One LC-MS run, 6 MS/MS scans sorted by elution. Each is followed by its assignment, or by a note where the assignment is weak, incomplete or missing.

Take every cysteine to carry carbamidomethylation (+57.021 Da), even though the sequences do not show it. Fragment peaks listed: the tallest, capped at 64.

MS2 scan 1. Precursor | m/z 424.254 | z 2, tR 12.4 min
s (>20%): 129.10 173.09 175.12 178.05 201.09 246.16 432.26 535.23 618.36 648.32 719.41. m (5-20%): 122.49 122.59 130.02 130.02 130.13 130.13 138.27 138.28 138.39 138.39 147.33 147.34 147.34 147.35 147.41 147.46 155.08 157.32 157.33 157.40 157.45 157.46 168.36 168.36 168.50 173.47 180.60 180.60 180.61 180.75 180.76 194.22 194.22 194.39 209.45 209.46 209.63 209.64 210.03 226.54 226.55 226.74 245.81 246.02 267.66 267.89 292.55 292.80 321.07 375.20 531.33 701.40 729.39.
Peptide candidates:
1. KTSVASVR: strong
Intensity explained: 24% | Cleavages seen: 5 of 7 | Stretches of unproven order: A5-V7
Annotation:
175.12: y1
432.26: y4
531.33: y5
618.36: y6
701.40: y7-H2O
719.41: y7

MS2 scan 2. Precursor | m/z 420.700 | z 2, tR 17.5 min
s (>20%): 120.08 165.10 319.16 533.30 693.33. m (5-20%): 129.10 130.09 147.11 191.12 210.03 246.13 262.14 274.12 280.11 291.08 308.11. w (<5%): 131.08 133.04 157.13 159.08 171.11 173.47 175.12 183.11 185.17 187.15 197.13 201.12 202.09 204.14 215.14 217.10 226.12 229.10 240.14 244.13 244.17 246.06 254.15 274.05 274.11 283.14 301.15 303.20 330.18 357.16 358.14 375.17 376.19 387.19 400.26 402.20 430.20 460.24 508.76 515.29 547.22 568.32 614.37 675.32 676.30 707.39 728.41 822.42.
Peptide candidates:
1. FCITGDK: moderate
Annotation:
120.08: Imm-F
129.10: y1-H2O
130.09: y1-NH3
131.08: int. TG-CO
133.04: Imm-C(cam)
147.11: y1
159.08: int. TG
187.15: int. IT-CO
197.13: int. IT-H2O
215.14: int. IT
244.13: y2-H2O
246.13: int. CI-CO
262.14: y2
274.11: int. TGD
274.12: int. CI
280.11: a2
301.15: y3-H2O
308.11: b2
319.16: y3
357.16: int. CIT-H2O
375.17: int. CIT
387.19: int. ITGD
402.20: y4-H2O
515.29: y5-H2O
533.30: y5
675.32: y6-H2O
676.30: y6-NH3
693.33: y6

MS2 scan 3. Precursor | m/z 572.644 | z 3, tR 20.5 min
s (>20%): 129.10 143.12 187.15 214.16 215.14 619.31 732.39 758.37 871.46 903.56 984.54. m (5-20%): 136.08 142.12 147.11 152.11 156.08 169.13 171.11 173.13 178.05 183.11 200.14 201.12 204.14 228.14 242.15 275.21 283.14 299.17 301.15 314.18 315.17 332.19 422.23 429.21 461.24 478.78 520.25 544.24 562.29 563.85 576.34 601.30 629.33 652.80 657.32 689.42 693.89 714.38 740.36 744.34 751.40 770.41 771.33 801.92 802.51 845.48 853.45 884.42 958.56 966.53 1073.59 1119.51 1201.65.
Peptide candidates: no reliable match

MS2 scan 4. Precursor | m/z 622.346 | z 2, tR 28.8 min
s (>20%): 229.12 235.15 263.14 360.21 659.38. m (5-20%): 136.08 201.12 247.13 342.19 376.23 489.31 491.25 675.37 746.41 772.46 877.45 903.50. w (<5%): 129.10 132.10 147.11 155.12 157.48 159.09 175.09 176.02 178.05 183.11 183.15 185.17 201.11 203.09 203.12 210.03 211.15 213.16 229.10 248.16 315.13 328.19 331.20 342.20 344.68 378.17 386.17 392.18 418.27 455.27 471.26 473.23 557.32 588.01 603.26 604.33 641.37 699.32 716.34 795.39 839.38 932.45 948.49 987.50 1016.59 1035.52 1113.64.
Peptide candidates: none found
Seems to contain ions of: MPIMIPGLGSTK, 2+, precursor 622.84. Ions: y1 147.11, b2 229.10, y2 248.16, b3 342.19, b4 473.23, y7 659.38, y8 772.46, y9 903.50, y10 1016.59, y11 1113.64

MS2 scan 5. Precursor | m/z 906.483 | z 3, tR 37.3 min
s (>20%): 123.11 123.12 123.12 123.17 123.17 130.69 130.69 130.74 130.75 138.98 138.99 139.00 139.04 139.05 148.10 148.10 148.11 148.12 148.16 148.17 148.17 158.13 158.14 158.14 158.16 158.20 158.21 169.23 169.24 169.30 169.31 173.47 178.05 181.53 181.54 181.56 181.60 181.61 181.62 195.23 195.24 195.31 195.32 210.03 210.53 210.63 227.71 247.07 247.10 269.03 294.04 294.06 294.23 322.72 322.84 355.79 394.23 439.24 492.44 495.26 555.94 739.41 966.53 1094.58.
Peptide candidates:
1. LQGNNLVIDTDIDVIQSTAIVFNSK: weak
Annotation:
495.26: y4
739.41: b7
966.53: y9
1094.58: y10

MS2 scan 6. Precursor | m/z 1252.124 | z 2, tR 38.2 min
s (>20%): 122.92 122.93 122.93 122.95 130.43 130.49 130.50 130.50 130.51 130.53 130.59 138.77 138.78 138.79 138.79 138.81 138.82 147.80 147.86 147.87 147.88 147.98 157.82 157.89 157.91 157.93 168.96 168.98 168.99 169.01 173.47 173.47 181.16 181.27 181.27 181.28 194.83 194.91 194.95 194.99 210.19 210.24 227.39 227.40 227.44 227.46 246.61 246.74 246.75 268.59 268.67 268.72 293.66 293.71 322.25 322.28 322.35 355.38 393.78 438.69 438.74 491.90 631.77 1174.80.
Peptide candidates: not identified

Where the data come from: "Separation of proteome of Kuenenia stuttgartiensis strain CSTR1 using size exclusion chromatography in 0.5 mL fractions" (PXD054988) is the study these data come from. Taxonomy: Candidatus Kuenenia stuttgartensis. Digestion was done with trypsin. MS2 spectra: HCD, acquired on Orbitrap Fusion.